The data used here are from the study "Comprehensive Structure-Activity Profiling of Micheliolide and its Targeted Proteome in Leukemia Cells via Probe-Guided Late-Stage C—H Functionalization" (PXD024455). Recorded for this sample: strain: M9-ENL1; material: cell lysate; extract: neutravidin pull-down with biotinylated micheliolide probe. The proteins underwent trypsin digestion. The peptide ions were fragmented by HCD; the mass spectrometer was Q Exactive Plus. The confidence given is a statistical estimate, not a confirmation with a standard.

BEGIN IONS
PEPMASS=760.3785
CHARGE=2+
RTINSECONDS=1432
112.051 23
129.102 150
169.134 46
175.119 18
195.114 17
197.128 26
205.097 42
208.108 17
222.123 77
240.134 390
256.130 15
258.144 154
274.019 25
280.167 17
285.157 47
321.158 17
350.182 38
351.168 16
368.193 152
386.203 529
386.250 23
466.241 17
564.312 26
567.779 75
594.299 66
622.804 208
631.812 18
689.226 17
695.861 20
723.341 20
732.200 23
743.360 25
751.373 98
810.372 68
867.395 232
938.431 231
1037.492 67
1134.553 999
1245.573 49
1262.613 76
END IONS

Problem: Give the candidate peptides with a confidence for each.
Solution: EKQPVAGSEGAQYR, 0.99

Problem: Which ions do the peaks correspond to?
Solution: 169.134 internal-PV-CO, 175.119 y1, 197.128 internal-PV, 240.134 b2-H2O, 258.144 b2, 321.158 y2-NH3, 368.193 b3-H2O, 386.203 b3, 466.241 y3, 564.312 b5-H2O, 567.779 y11^2, 594.299 y5, 622.804 y12-H2O^2, 631.812 y12^2, 695.861 y13^2, 723.341 y6, 751.373 prec-H2O^2, 810.372 y7, 867.395 y8, 938.431 y9, 1037.492 y10, 1134.553 y11, 1262.613 y12

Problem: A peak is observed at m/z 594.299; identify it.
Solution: That peak, m/z 594.299, is y5: the last 5 residues (GAQYR), charge 1+.

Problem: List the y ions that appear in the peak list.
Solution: y1, y3, y5, y6, y7, y8, y9, y10, y11, y12 and y13.